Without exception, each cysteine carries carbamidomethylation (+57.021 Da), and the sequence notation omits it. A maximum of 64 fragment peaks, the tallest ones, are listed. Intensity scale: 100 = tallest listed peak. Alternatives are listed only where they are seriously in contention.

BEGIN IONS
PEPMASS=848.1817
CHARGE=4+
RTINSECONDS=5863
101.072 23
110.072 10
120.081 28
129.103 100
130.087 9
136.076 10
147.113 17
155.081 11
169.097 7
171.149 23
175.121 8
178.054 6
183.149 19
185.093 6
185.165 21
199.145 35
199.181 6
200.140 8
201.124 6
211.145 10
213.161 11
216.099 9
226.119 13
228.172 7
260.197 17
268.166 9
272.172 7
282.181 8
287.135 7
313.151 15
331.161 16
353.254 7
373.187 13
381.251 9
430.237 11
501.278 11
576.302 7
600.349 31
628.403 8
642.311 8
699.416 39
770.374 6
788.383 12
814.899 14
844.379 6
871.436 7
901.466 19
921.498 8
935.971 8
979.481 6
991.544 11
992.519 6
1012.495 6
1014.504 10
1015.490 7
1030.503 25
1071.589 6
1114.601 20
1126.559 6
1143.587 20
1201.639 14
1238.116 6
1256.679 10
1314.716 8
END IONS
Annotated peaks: 175.121 = y(1) | 272.172 = y(2) | 501.278 = y(4) | 600.349 = y(5) | 699.416 = y(6) | 814.899 = y(14)(2+) | 935.971 = y(16)(2+) | 992.519 = y(17)(2+) | 331.161 = b(3) | 430.237 = b(4) | 1143.587 = b(10) | 185.093 = b(2)-H2O | 313.151 = b(3)-H2O | 1126.559 = b(10)-NH3 | 373.187 = PQF internal | 101.072 = immonium Q | 120.081 = immonium F
Plausible peptides:
1) TTQVPQFILDDFIQNDRAAECNIVVTQPR as its M+1 isotope (fairly confident)
Formula: C147H234N42O48S | Cleavages seen: 11 of 28 | Protein: ATP-dependent RNA helicase A (DHX9, Q08211) | Location: 418-446 | Taxon: Homo sapiens | Neutral mass: 3388.698 Da (M+1 peak)

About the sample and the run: The sample originates from Homo sapiens. Sample details: material: colon tissue; method: LC-MS/MS, Q Exactive HF. Proteins were digested with trypsin. Fragment ions were generated by HCD.